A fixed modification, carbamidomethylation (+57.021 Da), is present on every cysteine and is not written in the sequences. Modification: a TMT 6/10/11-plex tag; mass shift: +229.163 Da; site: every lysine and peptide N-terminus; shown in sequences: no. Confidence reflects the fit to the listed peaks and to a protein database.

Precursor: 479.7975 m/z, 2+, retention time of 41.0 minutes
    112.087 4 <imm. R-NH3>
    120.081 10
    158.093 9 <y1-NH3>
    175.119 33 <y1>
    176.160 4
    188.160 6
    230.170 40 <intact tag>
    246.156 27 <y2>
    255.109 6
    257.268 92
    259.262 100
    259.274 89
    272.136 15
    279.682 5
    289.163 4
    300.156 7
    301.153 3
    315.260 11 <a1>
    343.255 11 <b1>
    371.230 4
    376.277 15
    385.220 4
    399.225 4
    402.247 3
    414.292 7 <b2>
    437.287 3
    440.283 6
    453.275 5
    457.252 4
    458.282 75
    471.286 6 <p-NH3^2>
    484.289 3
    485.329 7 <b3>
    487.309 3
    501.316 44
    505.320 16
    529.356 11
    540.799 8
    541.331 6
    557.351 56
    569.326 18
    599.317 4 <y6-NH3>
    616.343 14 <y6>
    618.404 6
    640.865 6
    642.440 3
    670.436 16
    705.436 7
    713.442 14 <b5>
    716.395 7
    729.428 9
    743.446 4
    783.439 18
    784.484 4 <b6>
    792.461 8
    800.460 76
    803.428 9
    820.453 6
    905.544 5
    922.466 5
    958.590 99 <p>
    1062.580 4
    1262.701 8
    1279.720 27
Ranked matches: {"LAALDAR": "75%", "IAVAEAR": "15%"}
Another sequence also explains some of the peaks.
Neutral mass: 957.580 Da

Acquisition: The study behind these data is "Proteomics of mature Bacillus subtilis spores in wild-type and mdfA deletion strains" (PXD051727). Sample origin: Bacillus subtilis PY79. Conditions of this sample: strain: PY79; material: mature spores; extract: high pH reversed-phase peptide fraction; fraction: 4. Proteolysis was carried out with trypsin. Source instrument: Orbitrap Fusion.